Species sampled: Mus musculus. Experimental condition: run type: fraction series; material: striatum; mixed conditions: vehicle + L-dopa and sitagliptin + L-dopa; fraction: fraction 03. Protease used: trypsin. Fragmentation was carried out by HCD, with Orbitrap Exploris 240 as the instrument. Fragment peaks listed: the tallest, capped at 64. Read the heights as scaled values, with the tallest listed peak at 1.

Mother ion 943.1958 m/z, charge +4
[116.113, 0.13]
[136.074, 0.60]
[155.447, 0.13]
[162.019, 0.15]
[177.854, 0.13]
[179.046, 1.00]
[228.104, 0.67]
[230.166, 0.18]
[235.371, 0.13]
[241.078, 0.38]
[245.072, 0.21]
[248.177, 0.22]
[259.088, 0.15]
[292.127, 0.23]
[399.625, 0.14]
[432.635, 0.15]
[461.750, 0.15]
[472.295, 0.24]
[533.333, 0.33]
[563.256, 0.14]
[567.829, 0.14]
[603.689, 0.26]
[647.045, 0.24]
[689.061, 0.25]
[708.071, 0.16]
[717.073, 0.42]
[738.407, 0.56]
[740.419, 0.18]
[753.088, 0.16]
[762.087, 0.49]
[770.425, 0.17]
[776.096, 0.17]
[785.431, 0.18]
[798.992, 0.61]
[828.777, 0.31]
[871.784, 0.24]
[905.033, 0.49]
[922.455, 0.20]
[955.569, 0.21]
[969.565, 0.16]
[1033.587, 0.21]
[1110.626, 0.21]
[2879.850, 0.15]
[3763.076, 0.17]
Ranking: {"[TMT6plex]-K[TMT6plex]SPATPQAK[TMT6plex]PDGAAGM[Oxidation]AAEEEEDEYSGGLC[Carbamidomethyl]": 0.60, "none of these": 0.40}
Observed mass: 3768.754 Da
Explained peaks: 179.05 (y1) | 292.13 (y2) | 472.30 (b5^2) | 798.99 (b9^2) | 905.03 (b11^2) | 603.69 (b11^3) | 689.06 (b15^3) | 785.43 (b18^3) | 136.07 (imm(Y)) | 230.17 (tag ion)